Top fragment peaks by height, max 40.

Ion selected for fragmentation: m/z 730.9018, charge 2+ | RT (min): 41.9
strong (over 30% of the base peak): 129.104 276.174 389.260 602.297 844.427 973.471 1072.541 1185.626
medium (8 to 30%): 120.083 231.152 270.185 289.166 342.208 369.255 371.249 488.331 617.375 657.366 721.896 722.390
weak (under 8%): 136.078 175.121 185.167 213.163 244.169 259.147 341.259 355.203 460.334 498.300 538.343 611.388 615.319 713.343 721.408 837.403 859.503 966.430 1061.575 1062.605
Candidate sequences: {"FKIVEIEPSENR": "secure, 99%"}
Backbone bonds with an ion: 8 of 11
Residues the ladder does not order: I6-E7, P8-E10
Fragment ions:
| m/z | ion |
|---|---|
| 175.121 | y1 |
| 289.166 | y2 |
| 602.297 | y5 |
| 844.427 | y7 |
| 973.471 | y8 |
| 1072.541 | y9 |
| 1185.626 | y10 |
| 657.366 | y11^2+ |
| 276.174 | b2 |
| 389.260 | b3 |
| 488.331 | b4 |
| 617.375 | b5 |
| 859.503 | b7 |
| 259.147 | b2-NH3 |
| 371.249 | b3-H2O |
| 460.334 | a4 |
| 721.896 | precursor-H2O^2+ |
| 722.390 | precursor-NH3^2+ |
| 185.167 | IV-CO internal |
| 213.163 | IV internal |
| 341.259 | KIV internal |
| 342.208 | IVE internal |
| 120.083 | imm. F |

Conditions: Sample conditions: material: bacterial cells; medium: meat simulation medium; time: exponential growth phase. Proteins were cut into peptides with trypsin. Peptides were fragmented with HCD and the spectra were recorded on Q Exactive HF-X.